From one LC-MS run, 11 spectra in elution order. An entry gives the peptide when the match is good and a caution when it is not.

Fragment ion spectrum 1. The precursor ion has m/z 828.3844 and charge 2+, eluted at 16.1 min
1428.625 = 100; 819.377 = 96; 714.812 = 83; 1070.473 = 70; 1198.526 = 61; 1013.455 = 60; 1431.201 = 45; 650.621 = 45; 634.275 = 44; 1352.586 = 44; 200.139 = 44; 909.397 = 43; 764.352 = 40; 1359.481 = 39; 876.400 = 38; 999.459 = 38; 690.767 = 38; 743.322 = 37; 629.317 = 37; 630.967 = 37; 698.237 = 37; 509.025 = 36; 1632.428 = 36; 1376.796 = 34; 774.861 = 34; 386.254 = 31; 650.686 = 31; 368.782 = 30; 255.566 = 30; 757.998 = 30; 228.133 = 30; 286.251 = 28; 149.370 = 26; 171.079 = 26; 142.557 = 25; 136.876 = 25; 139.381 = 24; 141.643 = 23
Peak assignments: y5 634.275, y7 +EL 876.400, y8 +H 1013.455, y9 +G 1070.473, y10 +Q 1198.526, y12 +TE 1428.625, y12^2 714.812, y13^2 +V 764.352, b2 +(+57.02)-AV 228.133, b8 909.397, b12 1352.586, a2 200.139, precursor-H2O^2 819.377
Candidate peptides:
- (+57.02)-AVTEQGHELSNEER (uncertain)

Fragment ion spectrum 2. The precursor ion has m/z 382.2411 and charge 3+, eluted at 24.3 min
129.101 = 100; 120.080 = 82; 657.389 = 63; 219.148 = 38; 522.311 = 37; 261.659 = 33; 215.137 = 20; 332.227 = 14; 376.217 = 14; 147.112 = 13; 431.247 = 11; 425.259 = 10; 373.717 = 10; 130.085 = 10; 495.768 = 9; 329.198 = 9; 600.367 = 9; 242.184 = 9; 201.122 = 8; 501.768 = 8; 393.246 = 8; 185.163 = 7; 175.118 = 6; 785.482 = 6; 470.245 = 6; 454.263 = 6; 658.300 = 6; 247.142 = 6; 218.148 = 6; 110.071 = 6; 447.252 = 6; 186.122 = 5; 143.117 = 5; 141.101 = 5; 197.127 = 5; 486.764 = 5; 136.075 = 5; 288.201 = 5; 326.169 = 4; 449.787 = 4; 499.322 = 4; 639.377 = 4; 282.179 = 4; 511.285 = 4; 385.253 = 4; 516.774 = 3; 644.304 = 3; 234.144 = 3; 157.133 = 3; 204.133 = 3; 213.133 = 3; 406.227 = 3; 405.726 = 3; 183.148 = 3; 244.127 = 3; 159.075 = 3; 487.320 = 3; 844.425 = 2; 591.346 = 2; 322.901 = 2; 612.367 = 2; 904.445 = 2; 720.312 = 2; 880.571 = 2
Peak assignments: y1 +K 147.112, y2 +K(+57.02) 332.227, y3 +D 447.252, y5 +PI 657.389, y5^2 329.198, y6 +K 785.482, y6^2 393.246, y7^2 +I 449.787, y8^2 +V 499.322, b2 +FV 247.142, y1-H2O 129.101, y1-NH3 130.085, y5-H2O 639.377, a2 219.148, internal PID 326.169, internal KPID 454.263, internal PIDK(+57.02) 511.285, imm(F) 120.080
Candidate peptides:
- FVIKPIDK(+57.02)K (favoured)

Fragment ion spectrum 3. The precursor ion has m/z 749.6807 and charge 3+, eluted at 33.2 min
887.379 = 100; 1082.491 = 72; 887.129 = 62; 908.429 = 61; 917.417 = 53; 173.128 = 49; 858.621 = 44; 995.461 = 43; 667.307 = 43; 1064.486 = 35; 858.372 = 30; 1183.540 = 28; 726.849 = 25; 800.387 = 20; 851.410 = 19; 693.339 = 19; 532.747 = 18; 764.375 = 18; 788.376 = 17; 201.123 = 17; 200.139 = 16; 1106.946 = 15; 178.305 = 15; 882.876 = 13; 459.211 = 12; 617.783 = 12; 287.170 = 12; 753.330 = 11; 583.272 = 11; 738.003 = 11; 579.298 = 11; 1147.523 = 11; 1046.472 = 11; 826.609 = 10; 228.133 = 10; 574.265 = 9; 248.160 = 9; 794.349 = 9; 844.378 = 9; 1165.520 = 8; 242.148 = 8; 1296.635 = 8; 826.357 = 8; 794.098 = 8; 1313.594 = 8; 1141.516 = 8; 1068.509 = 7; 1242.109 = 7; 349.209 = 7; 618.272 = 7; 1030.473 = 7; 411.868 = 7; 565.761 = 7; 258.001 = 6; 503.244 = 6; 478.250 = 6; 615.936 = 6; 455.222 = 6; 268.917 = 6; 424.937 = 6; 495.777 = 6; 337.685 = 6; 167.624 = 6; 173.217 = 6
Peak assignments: y2 +TK 248.160, y3 +T 349.209, y4 +E 478.250, y5 +T 579.298, y6 +N 693.339, y7 +A 764.375, y8 +S 851.410, y9 +G 908.429, y10 +S 995.461, y11 +S 1082.491, y12 +T 1183.540, b5 618.272, b7 +GL 788.376, b8 +E 917.417, b8^2 459.211, b9 +F 1064.486, b9^2 532.747, b10^2 +T 583.272, b9-H2O 1046.472, b10-H2O 1147.523, b10-H2O^2 574.265, b11-H2O^2 617.783, b16-NH3^2 826.357
Candidate peptides:
- TK(+58.01)SENGLEFTSSGSANTETTK (favoured)

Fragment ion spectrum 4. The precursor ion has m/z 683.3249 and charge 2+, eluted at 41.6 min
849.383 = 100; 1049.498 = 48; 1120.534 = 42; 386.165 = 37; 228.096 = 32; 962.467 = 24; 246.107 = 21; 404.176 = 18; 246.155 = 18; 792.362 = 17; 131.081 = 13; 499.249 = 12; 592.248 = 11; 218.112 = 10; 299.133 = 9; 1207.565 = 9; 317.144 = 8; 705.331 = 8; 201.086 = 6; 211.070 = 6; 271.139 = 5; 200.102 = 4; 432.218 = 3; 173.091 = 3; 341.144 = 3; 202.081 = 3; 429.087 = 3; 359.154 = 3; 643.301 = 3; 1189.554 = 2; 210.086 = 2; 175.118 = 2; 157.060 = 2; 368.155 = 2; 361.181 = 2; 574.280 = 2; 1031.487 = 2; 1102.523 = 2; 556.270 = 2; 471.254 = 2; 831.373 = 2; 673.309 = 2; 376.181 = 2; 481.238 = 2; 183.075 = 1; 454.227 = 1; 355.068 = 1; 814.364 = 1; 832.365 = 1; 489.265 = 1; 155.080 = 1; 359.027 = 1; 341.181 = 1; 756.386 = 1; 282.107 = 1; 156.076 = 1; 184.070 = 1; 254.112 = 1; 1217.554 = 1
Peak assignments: y1 +R 175.118, y2 +A 246.155, y3 +D 361.181, y4 +A 432.218, y5 +C(+57.02) 592.248, y6 +L 705.331, y7 +S 792.362, y8 +G 849.383, y9 +I 962.467, y10 +S 1049.498, y11 +A 1120.534, y12 +S 1207.565, b2 +(+57.02)-TS 246.107, b3 +A 317.144, b4 +S 404.176, b6 +IG 574.280, y8-H2O 831.373, y10-H2O 1031.487, y11-H2O 1102.523, y12-H2O 1189.554, b2-H2O 228.096, b3-H2O 299.133, b4-H2O 386.165, b5-H2O 499.249, b6-H2O 556.270, b7-H2O 643.301, b8-H2O 756.386, a1 131.081, a2 218.112, a4 376.181
Candidate peptides:
- (+57.02)-TSASIGSLC(+57.02)ADAR (favoured)

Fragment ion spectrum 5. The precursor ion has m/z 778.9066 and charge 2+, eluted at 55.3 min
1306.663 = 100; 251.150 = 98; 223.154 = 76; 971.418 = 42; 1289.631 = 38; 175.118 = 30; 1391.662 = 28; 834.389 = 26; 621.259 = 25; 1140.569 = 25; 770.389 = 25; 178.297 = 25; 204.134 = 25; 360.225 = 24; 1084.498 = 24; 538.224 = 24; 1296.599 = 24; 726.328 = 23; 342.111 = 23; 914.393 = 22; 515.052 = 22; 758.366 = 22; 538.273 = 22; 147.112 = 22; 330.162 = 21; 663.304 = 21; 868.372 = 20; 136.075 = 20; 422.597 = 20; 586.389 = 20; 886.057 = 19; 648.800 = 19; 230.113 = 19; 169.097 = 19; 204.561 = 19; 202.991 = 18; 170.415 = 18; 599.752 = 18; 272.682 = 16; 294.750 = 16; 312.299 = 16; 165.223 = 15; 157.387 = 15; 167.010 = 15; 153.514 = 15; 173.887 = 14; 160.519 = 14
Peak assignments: y1 +K 147.112, y3 +NV 360.225, y5 +LL 586.389, y10 1306.663, b2 +HL 251.150, b7 971.418, b8 +L 1084.498, y10-NH3 1289.631, a2 223.154, precursor-NH3^2 770.389, imm(Y) 136.075
Candidate peptides:
- HLQE(+57.02)YQDLLNVK (outside chance)
- HLQEYQD(+57.02)LLNVK (outside chance)
These differ only in where the modification sits.

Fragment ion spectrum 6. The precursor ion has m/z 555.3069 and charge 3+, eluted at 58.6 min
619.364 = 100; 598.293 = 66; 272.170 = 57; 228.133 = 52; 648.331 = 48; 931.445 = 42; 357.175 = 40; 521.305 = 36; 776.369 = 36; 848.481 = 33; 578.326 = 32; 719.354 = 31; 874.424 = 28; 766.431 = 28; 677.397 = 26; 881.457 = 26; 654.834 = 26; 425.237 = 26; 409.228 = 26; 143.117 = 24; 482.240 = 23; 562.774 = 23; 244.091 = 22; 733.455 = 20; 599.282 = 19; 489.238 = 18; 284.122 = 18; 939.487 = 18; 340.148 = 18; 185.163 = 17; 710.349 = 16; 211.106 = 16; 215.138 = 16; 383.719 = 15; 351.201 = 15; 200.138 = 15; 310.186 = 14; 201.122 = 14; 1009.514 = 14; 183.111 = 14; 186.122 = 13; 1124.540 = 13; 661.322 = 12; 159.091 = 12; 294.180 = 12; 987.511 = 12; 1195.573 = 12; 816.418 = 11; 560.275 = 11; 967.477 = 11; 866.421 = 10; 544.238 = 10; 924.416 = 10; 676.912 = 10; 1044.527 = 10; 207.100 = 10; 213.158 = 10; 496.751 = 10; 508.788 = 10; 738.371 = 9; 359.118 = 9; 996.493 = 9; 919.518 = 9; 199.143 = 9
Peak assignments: y2 +FK 294.180, y4 +VQ 521.305, y6 +IV 733.455, y7 +D 848.481, y8 +A 919.518, y9^2 +P 508.788, b5 648.331, b7 +PA 816.418, b8 +D 931.445, b9 +I 1044.527
Candidate peptides:
- (+57.02)-TTKPYPADIVVQFK (uncertain)
- TTK(+57.02)PYPADIVVQFK (outside chance)
These differ only in where the modification sits.

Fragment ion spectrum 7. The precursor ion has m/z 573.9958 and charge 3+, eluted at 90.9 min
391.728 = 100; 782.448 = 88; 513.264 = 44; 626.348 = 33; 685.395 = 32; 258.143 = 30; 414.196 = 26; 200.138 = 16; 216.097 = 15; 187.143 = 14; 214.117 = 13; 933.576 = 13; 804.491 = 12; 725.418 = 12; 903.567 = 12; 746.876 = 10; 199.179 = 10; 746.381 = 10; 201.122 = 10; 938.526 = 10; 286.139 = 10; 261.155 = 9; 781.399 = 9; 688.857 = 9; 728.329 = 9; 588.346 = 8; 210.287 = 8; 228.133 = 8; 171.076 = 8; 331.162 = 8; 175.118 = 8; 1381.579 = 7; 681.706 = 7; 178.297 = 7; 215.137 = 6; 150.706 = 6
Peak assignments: y1 +R 175.118, y5 588.346, y6 +P 685.395, y7 +P 782.448, y7^2 391.728, b2 +(+57.02)-DI 286.139, b3 +Q 414.196, b4 +V 513.264, b5 +I 626.348, b6 +V 725.418, b8 +NV 938.526, a2 258.143, internal TI-CO 187.143, internal QV-CO 200.138, internal VN 214.117, internal TI 215.137, internal QV 228.133
Candidate peptides:
- (+57.02)-DIQVIVNVPPTIQAR (favoured)

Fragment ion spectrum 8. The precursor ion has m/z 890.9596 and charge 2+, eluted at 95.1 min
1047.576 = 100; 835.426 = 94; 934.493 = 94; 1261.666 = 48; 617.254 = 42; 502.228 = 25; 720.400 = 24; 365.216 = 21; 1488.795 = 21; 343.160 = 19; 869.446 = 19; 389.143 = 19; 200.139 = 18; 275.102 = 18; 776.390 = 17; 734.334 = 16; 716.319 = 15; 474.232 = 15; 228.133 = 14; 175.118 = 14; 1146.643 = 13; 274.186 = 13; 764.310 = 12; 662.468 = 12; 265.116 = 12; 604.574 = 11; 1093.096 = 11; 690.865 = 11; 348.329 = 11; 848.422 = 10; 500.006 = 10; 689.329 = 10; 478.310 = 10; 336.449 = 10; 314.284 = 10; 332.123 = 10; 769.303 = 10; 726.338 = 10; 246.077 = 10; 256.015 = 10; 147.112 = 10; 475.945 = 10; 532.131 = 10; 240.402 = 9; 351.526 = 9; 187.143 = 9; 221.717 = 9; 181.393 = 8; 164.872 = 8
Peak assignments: y1 +K 147.112, y3 +AF 365.216, y7 720.400, y8 +N(+0.98) 835.426, y9 +V 934.493, y10 +L 1047.576, y11 +V 1146.643, y12 +D 1261.666, y15 +GGL 1488.795, b7 734.334, b2-H2O 275.102, b3-H2O 332.123, b4-H2O 389.143, b5-H2O 502.228, b6-H2O 617.254, b7-H2O 716.319, a2 265.116, internal GGL 228.133, internal GGLD 343.160
Candidate peptides:
- EYGGLDVLVN(+0.98)NAGIAFK (probable)
Residues the ladder does not order: E1-Y2, G3-L5, N11-I14, A15-F16

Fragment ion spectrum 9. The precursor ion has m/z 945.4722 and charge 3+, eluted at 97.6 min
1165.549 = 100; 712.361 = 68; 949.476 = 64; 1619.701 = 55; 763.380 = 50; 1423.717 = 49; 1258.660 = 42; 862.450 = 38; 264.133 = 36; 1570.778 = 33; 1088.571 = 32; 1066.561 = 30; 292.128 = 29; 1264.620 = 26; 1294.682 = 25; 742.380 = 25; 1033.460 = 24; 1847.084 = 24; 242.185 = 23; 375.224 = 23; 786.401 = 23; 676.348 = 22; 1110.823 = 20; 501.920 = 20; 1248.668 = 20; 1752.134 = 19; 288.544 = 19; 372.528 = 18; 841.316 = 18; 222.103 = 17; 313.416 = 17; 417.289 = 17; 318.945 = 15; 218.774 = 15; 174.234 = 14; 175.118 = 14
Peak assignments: y3 +VEK 375.224, y6 +AET 676.348, y7 +S 763.380, y8 +V 862.450, y9 +S 949.476, y11 +SE 1165.549, y12 +V 1264.620, b2 +(+57.02)-AY 292.128, b6 742.380, b9 +PQV 1066.561, b11 +LD 1294.682, b12 +E 1423.717, b12^2 712.361, b13 +F 1570.778, a2 264.133
Candidate peptides:
- (+57.02)-AYLSLHPQVLDEFVSESVSAETVEK (outside chance)
- AYLSLH(+57.02)PQVLDEFVSESVSAETVEK (outside chance)
These differ only in where the modification sits.

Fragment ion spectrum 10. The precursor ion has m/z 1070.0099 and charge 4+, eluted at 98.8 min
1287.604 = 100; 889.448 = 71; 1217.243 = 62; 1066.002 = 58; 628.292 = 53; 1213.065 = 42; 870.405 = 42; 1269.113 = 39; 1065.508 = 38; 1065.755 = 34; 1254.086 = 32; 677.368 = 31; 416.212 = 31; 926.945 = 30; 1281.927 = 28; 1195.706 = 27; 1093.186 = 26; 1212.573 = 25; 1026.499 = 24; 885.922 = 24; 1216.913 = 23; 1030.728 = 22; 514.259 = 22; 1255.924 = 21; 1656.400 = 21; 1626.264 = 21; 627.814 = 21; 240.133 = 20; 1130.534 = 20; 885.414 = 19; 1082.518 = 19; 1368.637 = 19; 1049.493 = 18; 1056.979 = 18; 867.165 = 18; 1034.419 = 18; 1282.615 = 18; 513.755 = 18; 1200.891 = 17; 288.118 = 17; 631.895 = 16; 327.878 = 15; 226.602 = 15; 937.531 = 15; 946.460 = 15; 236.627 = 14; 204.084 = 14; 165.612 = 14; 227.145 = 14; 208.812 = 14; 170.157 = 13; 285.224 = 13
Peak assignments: y5 677.368, y7 +PD 889.448, y8 +H 1026.499, y8^2 513.755, y10^2 +LD 627.814, y15^2 885.414, y18^2 +LDD 1056.979, y21^2 +PVD 1212.573, y22^2 +L 1269.113, y32^3 1216.913, y34^3 +PN(+0.98) 1287.604, b3 +TGE 288.118, b4 +K 416.212, b6 +PN(+0.98) 628.292, b16^2 870.405, b17^2 +L 926.945, b20^2 +PVD 1082.518, b23^2 +LDD 1254.086, b21-NH3^2 1130.534, precursor-NH3^4 1065.508, internal RELD 514.259, y15^2 iso1 885.922, precursor-NH3^4 iso1 1065.755, precursor-NH3^4 iso2 1066.002, y21^2 iso1 1213.065, y32^3 iso1 1217.243
Candidate peptides:
- TGEKPN(+0.98)GSVEPERELDLPVDLDDISEADLDHPDLFQNR with an M+1 precursor (probable)
Residues the ladder does not order: T1-E3, P5-N6, G7-D16, P18-D20, L21-D23, I24-D28, L29-D30, P32-D33, L34-R38

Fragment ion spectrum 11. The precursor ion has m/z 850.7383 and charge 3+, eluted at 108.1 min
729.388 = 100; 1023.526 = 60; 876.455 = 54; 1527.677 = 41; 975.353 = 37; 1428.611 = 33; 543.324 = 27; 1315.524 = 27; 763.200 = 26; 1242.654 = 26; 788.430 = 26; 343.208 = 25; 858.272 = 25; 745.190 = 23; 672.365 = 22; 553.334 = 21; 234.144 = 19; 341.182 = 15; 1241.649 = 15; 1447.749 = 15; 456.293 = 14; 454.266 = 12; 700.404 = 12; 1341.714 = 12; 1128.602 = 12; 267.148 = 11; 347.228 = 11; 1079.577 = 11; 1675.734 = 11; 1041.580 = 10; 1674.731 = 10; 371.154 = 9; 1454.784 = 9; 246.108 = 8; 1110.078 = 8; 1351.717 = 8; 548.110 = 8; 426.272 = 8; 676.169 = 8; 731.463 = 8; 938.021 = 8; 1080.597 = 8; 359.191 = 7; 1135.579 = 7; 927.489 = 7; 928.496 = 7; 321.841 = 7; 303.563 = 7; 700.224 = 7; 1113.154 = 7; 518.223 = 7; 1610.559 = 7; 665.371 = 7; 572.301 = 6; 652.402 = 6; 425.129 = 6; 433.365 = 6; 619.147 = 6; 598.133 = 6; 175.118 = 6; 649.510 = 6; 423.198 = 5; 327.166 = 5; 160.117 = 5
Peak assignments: y1 +R 175.118, y3 +PA 343.208, y4 +L 456.293, y5 +S 543.324, y6 +E 672.365, y7 +G 729.388, y8 +F 876.455, y9 +F 1023.526, y13 1447.749, y14^2 +K 788.430, y17^2 +SLV 938.021, b4 548.110, b5 +Q 676.169, b6 +S 763.200, b8 +LV 975.353, b11 +KPD 1315.524, b12 +I 1428.611, b13 +V 1527.677, b6-H2O 745.190, b7-H2O 858.272, internal KPD 341.182, internal KPDI 454.266
Candidate peptides:
- C(+39.99)EDC(+57.02)QSLVKPDIVFFGESLPAR (favoured)

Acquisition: This sample is of Homo sapiens origin. Exploratory study of the proteome of neuromelanin granules and the surrounding substantia nigra tissue, isolated by laser microdissection from post-mortem brains of dementia with Lewy bodies cases and healthy controls. Global label-free data-dependent proteomics was validated by targeted parallel reaction monitoring. Proteolytic enzyme: trypsin. Instrument: Orbitrap Fusion Lumos (fragmentation by HCD).